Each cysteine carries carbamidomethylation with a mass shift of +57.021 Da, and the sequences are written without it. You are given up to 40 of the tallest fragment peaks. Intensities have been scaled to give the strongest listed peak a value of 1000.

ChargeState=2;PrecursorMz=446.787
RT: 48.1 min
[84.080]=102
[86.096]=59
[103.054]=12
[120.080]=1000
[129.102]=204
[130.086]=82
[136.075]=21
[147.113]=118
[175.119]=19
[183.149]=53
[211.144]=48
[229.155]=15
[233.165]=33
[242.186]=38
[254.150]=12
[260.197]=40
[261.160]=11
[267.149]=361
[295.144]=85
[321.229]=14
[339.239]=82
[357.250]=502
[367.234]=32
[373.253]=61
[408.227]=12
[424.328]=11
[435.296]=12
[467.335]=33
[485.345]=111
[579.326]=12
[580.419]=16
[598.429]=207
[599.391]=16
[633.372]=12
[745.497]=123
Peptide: FFLKPLK (almost certain, 99%)
Mods: none; Molecular formula: C47H73N9O8; Calculated mass: 891.5582 Da; Bond coverage: 6 of 6; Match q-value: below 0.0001; From protein: AB hydrolase-1 domain-containing protein (KIW84_042865, A0A9D5AN98); Species: Pisum sativum; Neutral mass: 891.559 Da; Order taken from the database: none
Peak labels: y1 (147.113), y2 (260.197), y3 (357.250), y4 (485.345), y5 (598.429), y6 (745.497), y6++ (373.253), b2 (295.144), b3 (408.227), b5 (633.372), y1-H2O (129.102), y1-NH3 (130.086), y2-H2O (242.186), y3-H2O (339.239), y4-H2O (467.335), a2 (267.149), internal PL-CO (183.149), internal PL (211.144), internal FL-CO (233.165), internal FL (261.160), immonium K-NH3 (84.080), immonium L/I (86.096), immonium F (120.080)

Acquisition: The sample derives from Lathyrus oleraceus. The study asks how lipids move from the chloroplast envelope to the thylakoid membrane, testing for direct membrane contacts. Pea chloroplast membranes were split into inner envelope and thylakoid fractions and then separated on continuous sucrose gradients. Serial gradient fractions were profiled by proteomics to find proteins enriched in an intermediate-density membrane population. Pea chloroplasts were lysed, and membranes were separated on discontinuous then continuous sucrose gradients. Fractions were TCA-precipitated, gel-loaded and digested in-gel with trypsin. Peptides were run by nano-LC-MS/MS on a CSH C18 column with an Orbitrap Eclipse and searched with Mascot. Sample conditions: material: chloroplast membrane fraction; extract: sucrose gradient membrane fraction, in-gel tryptic digest. The digest was prepared with trypsin. Measured on Orbitrap Eclipse.